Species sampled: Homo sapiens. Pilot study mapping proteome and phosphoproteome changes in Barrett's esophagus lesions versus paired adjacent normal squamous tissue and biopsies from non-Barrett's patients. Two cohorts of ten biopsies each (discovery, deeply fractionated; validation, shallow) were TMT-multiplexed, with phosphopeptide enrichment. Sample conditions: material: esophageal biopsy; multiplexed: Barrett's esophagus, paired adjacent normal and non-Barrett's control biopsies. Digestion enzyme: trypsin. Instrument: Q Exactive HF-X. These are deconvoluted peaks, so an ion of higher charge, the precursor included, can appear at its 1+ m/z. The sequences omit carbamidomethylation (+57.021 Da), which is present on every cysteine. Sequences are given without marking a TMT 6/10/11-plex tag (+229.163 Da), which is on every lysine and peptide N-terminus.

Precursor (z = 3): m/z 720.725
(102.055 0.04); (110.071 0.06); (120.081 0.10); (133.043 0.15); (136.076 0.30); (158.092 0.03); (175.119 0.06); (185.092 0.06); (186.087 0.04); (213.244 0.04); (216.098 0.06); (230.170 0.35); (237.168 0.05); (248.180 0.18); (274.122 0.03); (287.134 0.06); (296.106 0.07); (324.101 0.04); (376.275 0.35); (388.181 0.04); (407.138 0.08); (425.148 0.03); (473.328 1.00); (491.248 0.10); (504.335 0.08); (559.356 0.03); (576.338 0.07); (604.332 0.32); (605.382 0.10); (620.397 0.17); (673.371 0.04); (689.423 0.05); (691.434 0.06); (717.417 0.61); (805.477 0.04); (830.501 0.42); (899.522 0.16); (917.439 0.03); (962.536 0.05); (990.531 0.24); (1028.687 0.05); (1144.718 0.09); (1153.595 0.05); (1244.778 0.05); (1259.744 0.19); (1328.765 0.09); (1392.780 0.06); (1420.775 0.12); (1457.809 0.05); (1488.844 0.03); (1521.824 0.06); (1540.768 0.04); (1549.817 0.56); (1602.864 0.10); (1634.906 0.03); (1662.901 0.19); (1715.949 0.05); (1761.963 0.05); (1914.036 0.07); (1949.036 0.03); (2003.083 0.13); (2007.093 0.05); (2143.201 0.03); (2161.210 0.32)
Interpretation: TCLLICYTTNAFPK
Conf.: high
Calculated monoisotopic mass: 2159.1525 Da
Intensity explained: 61%
From protein: Rho-related GTP-binding protein RhoG (RHOG, P84095)
Species: Homo sapiens
Observed mass: 2159.153 Da
Annotation:
(102.055 0.04) <?>; (110.071 0.06) <?>; (120.081 0.10) <imm F>; (133.043 0.15) <imm C(cam)>; (136.076 0.30) <imm Y>; (158.092 0.03) <int(NA-CO)>; (175.119 0.06) <?>; (185.092 0.06) <?>; (186.087 0.04) <int(NA)>; (213.244 0.04) <?>; (216.098 0.06) <int(TN)>; (230.170 0.35) <whole tag>; (237.168 0.05) <y2++>; (248.180 0.18) <?>; (274.122 0.03) <int(CL)>; (287.134 0.06) <int(TNA)>; (296.106 0.07) <int(CY-CO)>; (324.101 0.04) <int(CY)>; (376.275 0.35) <y1>; (388.181 0.04) <int(TTNA)>; (407.138 0.08) <int(CYT-H2O)>; (425.148 0.03) <int(CYT)>; (473.328 1.00) <y2>; (491.248 0.10) <b2>; (504.335 0.08) <?>; (559.356 0.03) <?>; (576.338 0.07) <a3>; (604.332 0.32) <b3>; (605.382 0.10) <?>; (620.397 0.17) <y3>; (673.371 0.04) <?>; (689.423 0.05) <a4>; (691.434 0.06) <y4>; (717.417 0.61) <b4>; (805.477 0.04) <y5>; (830.501 0.42) <b5>; (899.522 0.16) <?>; (917.439 0.03) <?>; (962.536 0.05) <a6>; (990.531 0.24) <b6>; (1028.687 0.05) <?>; (1144.718 0.09) <?>; (1153.595 0.05) <b7>; (1244.778 0.05) <?>; (1259.744 0.19) <?>; (1328.765 0.09) <?>; (1392.780 0.06) <?>; (1420.775 0.12) <?>; (1457.809 0.05) <?>; (1488.844 0.03) <?>; (1521.824 0.06) <?>; (1540.768 0.04) <b11>; (1549.817 0.56) <?>; (1602.864 0.10) <?>; (1634.906 0.03) <?>; (1662.901 0.19) <?>; (1715.949 0.05) <?>; (1761.963 0.05) <?>; (1914.036 0.07) <?>; (1949.036 0.03) <?>; (2003.083 0.13) <?>; (2007.093 0.05) <?>; (2143.201 0.03) <?>; (2161.210 0.32) <?>